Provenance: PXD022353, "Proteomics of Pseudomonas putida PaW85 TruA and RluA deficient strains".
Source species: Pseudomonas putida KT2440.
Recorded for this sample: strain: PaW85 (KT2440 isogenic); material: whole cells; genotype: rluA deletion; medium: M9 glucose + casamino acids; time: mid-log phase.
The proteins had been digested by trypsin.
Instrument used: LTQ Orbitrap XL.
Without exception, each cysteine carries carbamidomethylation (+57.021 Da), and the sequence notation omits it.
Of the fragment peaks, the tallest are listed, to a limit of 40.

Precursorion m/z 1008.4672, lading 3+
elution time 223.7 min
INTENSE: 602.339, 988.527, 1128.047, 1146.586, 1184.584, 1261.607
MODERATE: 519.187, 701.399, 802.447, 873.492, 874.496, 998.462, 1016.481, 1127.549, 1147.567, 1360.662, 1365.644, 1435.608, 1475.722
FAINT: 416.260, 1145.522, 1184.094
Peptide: SDCGVFDVSHMTVIDVDGTDATVWLQR, 90%
Formula: C129H199N35O45S2
Precursor error: -0.1 ppm
Backbone bonds with an ion: 12 of 26
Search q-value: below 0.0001
Neutral mass: 3022.380 Da
Fragment assignments: y11 (1261.607), y10 (1146.586), y4 (602.339), y8 (988.527), y13 (1475.722), b13 (1435.608), y6 (802.447), y5 (701.399), y7+i (874.496), b5 (519.187), y7 (873.492), y12 (1360.662), y3 (416.260)